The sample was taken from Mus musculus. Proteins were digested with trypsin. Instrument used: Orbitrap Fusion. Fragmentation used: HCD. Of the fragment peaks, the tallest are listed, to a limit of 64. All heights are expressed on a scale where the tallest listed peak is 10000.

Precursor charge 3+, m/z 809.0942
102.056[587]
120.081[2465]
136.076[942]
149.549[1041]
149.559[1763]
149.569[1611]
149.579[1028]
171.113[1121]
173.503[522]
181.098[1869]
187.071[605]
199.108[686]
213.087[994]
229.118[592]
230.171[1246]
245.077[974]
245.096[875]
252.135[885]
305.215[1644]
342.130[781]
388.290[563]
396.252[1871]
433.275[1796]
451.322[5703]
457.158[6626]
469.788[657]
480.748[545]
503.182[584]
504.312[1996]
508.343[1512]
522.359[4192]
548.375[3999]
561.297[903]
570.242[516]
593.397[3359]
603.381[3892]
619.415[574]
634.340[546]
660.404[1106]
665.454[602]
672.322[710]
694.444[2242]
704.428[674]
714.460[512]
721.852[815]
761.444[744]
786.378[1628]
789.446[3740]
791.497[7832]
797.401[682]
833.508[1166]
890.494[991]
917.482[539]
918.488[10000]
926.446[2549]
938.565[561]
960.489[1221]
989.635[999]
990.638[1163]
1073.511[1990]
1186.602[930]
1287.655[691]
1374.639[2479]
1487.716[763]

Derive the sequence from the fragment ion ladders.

Precursor m/z 809.0942 at 3+ works out to 2424.261 Da neutral mass.

Beginning at water plus a proton (19.018), read the y ions from the C-terminus:
y1 451.322: +432.304 = K(+304.21)
y2 522.359: +71.037 = A
y3 593.397: +71.038 = A
y4 694.444: +101.047 = T
y5 791.497: +97.053 = P
y6 938.565: +147.068 = F
Taking the last y ion from MH+ leaves 1486.70 = an unresolved gap

The b ions, taken from the N-terminus, build up from a proton (1.007):
b1 433.275: +432.268 = Q with the terminal +304.21
b2 504.312: +71.037 = A
b3 603.381: +99.069 = V
b4 660.404: +57.023 = G
b5 789.446: +129.042 = E
b6 918.488: +129.042 = E
b? 1374.639: +456.151 = an unresolved gap
b? 1487.716: +113.077 = L/I

Reading, N- to C-terminus: [TMTpro]-QAVGEE[456.151]LFPTAAK[TMTpro] (unresolved stretches are given as masses). Leu and Ile weigh the same, so both are written L.

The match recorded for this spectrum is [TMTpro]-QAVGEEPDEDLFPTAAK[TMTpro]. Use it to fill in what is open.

456.151 = PDED (calculated 456.149)
Whole peptide: calculated 2424.267 Da, measured 2424.261.

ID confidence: almost certain
Peak identities: 451.322 is y1; 522.359 is y2; 593.397 is y3; 694.444 is y4; 791.497 is y5; 396.252 is y5++; 938.565 is y6; 469.788 is y6++; 433.275 is b1; 504.312 is b2; 603.381 is b3; 660.404 is b4; 789.446 is b5; 918.488 is b6; 1374.639 is b10; 1487.716 is b11; 890.494 is a6; 171.113 is internal-AV; 181.098 is internal-PT-H2O; 187.071 is internal-GE; 199.108 is internal-PT; 213.087 is internal-PD; 229.118 is internal-DL; 245.077 is internal-DE; 342.130 is internal-EPD; 457.158 is internal-PDED; 570.242 is internal-PDEDL; 102.056 is imm. E; 120.081 is imm. F; 305.215 is cleaved tag